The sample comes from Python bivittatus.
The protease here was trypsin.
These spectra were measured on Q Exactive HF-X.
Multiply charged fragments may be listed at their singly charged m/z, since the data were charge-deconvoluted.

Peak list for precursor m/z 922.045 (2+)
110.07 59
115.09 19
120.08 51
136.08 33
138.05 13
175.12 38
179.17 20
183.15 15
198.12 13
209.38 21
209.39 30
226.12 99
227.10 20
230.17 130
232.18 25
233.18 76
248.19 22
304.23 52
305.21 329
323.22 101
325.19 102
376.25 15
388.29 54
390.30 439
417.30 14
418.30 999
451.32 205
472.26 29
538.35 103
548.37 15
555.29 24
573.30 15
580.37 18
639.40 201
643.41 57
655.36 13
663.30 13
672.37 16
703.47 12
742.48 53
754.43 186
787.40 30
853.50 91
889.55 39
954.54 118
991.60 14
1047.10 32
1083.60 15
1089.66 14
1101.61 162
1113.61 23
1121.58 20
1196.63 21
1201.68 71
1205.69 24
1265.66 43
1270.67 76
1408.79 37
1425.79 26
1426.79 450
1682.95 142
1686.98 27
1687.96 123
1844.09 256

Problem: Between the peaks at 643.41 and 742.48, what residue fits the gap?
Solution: Gap of 99.07 observed, consistent with residue mass 99.07 for valine (V).

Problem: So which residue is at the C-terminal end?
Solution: Lysine (K)

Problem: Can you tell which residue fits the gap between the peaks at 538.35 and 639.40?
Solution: The gap equals 101.05 and corresponds to threonine (T), which has a residue mass of 101.05.

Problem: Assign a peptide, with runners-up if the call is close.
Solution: (+304.21)-IPQVFTVDTSK(+304.21) [high]

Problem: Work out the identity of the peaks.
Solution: 120.08 [F immonium], 198.12 [internal PQ-CO], 226.12 [internal PQ], 305.21 [cleaved tag], 325.19 [internal PQV], 390.30 [a1+], 418.30 [b1+], 451.32 [y1+], 472.26 [internal PQVF], 538.35 [y2+], 573.30 [internal PQVFT], 639.40 [y3+], 643.41 [b3+], 672.37 [internal PQVFTV], 742.48 [b4+], 754.43 [y4+], 853.50 [y5+], 889.55 [b5+], 954.54 [y6+], 1083.60 [y7-H2O+], 1089.66 [b7+], 1101.61 [y7+], 1425.79 [y10+]

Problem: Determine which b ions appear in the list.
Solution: b1, b3, b4, b5 and b7.

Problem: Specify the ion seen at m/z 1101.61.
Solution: The peak at m/z 1101.61 is the ion y7+, which here means the last 7 residues (FTVDTSK), charge 1+.

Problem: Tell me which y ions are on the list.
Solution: y1, y2, y3, y4, y5, y6, y7 and y10.